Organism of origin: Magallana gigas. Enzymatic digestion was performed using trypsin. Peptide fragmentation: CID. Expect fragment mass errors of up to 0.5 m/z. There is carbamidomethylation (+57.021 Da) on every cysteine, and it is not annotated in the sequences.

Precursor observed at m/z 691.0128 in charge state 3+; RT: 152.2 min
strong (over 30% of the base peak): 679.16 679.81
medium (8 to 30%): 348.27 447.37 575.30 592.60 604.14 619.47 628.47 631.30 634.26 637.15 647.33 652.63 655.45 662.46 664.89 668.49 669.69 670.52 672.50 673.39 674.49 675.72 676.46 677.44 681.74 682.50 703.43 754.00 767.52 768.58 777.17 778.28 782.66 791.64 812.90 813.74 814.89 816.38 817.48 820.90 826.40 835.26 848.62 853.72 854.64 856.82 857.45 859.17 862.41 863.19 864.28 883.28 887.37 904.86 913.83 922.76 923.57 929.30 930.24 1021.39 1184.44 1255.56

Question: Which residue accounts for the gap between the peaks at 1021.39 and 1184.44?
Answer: gap=163.05; residue=tyrosine (Y); residue mass=163.06

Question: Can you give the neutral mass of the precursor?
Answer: Subtract 1.00728 from the m/z and multiply the result by 3: 2070.017 Da.

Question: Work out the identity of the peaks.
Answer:
  348.27 y3 +NSK
  447.37 y4 +V
  575.30 y5 +Q
  703.43 y6 +Q
  816.38 y7 +I
  887.37 y8 +A
  791.64 y14^2
  856.82 y15^2 +M
  913.83 y16^2 +I
  1021.39 b10
  1184.44 b11 +Y
  1255.56 b12 +A
  628.47 b12^2
  812.90 b15^2 +IQQ
  862.41 b16^2 +V
  817.48 y7 13C

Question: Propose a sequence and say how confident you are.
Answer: SGTIMSEAMLYAIQQVNSK [confident, 99%]